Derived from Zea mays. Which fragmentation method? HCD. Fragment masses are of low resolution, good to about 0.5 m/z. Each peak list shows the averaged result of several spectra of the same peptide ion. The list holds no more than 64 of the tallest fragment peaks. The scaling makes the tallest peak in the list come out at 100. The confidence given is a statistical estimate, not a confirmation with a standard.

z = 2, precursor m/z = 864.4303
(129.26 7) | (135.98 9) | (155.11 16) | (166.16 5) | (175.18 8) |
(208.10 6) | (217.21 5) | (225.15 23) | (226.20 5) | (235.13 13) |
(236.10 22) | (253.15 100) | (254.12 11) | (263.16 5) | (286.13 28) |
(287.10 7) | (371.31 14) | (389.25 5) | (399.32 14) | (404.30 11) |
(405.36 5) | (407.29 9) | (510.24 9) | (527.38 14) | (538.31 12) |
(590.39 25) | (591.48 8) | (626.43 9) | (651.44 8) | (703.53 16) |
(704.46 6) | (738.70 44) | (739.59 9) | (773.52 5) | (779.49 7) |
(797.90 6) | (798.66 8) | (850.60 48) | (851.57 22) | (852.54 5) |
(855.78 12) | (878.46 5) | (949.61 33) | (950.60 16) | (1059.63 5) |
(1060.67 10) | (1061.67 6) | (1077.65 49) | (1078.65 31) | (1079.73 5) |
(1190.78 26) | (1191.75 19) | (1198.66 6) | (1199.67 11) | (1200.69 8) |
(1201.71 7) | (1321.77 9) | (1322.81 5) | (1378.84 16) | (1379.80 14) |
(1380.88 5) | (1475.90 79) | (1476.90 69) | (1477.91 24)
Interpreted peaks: y1 at 175.18, y4 at 404.30, y6 at 590.39, y7 at 703.53, y8 at 850.60, y9 at 949.61, y10 at 1077.65, y11 at 1190.78, y12 at 1321.77, y13 at 1378.84, y14 at 1475.90, y14^2 at 738.70, b2 at 253.15, b4 at 407.29, b5 at 538.31, b6 at 651.44, b7 at 779.49, b8 at 878.46, y10-18 at 1059.63, y10-17 at 1060.67, b2-18 at 235.13, b4-18 at 389.25, a2 at 225.15, a5 at 510.24, parent-18^2 at 855.78, y6 iso1 at 591.48, y7 iso1 at 704.46, y8 iso1 at 851.57, y9 iso1 at 950.60, y10-17 iso1 at 1061.67, y10 iso1 at 1078.65, y11 iso1 at 1191.75, y12 iso1 at 1322.81, y13 iso1 at 1379.80, y14 iso1 at 1476.90
Ranked matches:
  DHPGMIQVFLGETGAR (prob. 99%)
Modified residues: none; Explained intensity: 74%; Bonds covered: 11 of 15